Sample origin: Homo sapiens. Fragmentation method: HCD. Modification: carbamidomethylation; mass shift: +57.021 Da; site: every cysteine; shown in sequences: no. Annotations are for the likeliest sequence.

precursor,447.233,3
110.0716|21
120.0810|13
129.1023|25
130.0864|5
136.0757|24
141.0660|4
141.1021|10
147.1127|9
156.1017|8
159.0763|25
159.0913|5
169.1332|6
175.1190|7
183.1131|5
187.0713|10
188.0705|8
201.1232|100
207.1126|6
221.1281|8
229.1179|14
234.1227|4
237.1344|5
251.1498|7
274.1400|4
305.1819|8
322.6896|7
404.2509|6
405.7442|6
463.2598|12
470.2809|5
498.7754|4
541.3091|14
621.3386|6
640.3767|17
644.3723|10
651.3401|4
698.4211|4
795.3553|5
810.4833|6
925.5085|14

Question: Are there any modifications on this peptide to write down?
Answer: Yes, the peptide has deamidation on N5.

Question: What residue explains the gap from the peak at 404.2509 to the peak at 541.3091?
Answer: Gap 137.0582: histidine (H), residue mass 137.0589.

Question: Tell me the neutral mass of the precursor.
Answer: 1338.677 Da, which is the difference m/z − 1.00728 multiplied by 3.

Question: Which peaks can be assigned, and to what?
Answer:
110.0716: Imm-H
129.1023: y1-H2O
130.0864: y1-NH3
141.0660: internal SA-H2O
147.1127: y1
159.0763: internal SA
187.0713: internal DA
201.1232: a2
229.1179: b2
237.1344: internal VH
305.1819: y3
404.2509: y4
405.7442: y8^2
463.2598: y9^2
498.7754: y10^2
541.3091: y5
640.3767: y6
810.4833: y8
925.5085: y9

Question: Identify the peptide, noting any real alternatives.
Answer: DIDAN[+0.9840]GIVHVSAK (0.99)

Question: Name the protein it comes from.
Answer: Stress-70 protein, mitochondrial (HSPA9, P38646), residues 523 to 535.

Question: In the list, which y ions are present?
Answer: y1, y3, y4, y5, y6, y8, y9 and y10.